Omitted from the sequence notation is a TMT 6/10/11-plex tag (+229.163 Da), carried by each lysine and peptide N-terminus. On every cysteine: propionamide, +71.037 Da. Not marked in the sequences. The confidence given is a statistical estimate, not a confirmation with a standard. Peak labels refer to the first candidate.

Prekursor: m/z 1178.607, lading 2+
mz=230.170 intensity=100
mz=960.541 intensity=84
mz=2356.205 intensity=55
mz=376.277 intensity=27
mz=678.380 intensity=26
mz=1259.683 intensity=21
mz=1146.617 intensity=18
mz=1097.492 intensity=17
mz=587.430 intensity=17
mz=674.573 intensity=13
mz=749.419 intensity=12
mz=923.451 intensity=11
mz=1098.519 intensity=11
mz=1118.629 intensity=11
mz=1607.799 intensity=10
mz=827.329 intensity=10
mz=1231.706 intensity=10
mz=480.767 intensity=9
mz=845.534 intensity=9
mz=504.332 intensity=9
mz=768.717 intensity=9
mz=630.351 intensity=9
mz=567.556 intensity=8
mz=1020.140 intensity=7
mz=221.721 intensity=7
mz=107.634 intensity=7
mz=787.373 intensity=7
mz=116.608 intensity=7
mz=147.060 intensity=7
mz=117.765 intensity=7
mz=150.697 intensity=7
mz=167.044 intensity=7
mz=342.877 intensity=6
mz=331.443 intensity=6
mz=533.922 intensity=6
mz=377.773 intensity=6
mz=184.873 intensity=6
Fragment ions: 230.170 whole tag, 960.541 b4, 2356.205 prec, 376.277 y1, 678.380 y3, 1259.683 b6, 1146.617 b5, 1097.492 y6, 587.430 b1, 749.419 y4, 923.451 y5, 1118.629 a5, 1607.799 b8, 1231.706 a6, 504.332 y2, 630.351 b6++
Proposed sequence: KEEDWICCACQK
Est. probability: 0.99
Calculated monoisotopic mass: 2355.1994 Da
Share of listed intensity explained: 73%
Bonds covered: 9 of 11
Protein's organism: Mus musculus
Precursor neutral mass: 2355.199 Da

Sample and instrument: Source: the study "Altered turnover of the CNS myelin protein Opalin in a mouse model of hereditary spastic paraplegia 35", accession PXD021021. The biological material was derived from Mus musculus. Recorded for this sample: material: brain myelin; mixed conditions: wild type and FA2H knockout at 6, 13 and 17 months. The protease used was trypsin. Run on LTQ Orbitrap Velos. The peak lists were processed by MaxQuant, which moves fragments of known charge to their 1+ m/z.